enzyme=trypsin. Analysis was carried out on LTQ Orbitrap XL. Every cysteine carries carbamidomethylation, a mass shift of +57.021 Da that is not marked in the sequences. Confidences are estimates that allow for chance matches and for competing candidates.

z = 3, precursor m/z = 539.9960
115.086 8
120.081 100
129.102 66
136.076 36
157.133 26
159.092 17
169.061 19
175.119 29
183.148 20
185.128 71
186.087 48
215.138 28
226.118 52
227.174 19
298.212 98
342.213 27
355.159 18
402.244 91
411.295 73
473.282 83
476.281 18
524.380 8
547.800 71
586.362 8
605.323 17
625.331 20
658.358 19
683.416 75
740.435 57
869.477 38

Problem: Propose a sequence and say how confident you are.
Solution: IALLLPQEGPLAGVAR
Probability: 0.99

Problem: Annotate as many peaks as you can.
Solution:
m/z 157.133: a2
m/z 175.119: y1
m/z 185.128: b2
m/z 226.118: int. PQ
m/z 227.174: int. LL
m/z 298.212: b3
m/z 342.213: y7++
m/z 355.159: int. PQE
m/z 402.244: y4
m/z 411.295: b4
m/z 473.282: y5
m/z 524.380: b5
m/z 547.800: y11++
m/z 586.362: y6
m/z 683.416: y7
m/z 740.435: y8
m/z 869.477: y9

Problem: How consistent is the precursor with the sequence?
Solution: The theoretical value, m/z 539.9944, yields a relative error of +3.0 ppm.

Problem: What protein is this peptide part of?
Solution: Lipoprotein (PP_1325, Q88N87), residues 253 to 268.

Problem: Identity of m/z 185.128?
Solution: What appears at m/z 185.128 is b2, namely the first 2 residues (IA), charge 1+.